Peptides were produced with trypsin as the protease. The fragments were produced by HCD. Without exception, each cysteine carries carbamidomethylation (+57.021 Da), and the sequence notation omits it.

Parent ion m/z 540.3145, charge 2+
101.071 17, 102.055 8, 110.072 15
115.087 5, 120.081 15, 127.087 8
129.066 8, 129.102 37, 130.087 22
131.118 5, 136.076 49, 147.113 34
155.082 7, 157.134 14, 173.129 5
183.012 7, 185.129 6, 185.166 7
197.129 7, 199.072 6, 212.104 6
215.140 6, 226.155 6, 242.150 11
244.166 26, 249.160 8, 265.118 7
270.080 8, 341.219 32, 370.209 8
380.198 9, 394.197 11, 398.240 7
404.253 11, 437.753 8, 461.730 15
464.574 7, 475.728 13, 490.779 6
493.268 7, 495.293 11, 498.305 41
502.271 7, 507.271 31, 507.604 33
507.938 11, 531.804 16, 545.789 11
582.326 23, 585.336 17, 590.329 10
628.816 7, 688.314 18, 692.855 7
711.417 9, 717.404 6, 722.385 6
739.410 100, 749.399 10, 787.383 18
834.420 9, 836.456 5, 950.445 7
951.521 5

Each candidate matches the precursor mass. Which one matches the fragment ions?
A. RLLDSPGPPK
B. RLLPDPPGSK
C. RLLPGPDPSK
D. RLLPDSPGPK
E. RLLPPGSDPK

The answer is RLLDSPGPPK, option A. Matched b and y fragment ions: 11 for A, 1 for B, 1 for C, 4 for D and 3 for E.

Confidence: 99%
Fragment annotation:
y1-H2O: 129.102
y1-NH3: 130.087
y1: 147.113
y2-H2O: 226.155
y2: 244.166
y3: 341.219
b7++: 370.209
y4: 398.240
y5: 495.293
b4: 498.305
prec-NH3++: 531.804
y6: 582.326
b5: 585.336
a7: 711.417
b7-NH3: 722.385
b7: 739.410
b8: 836.456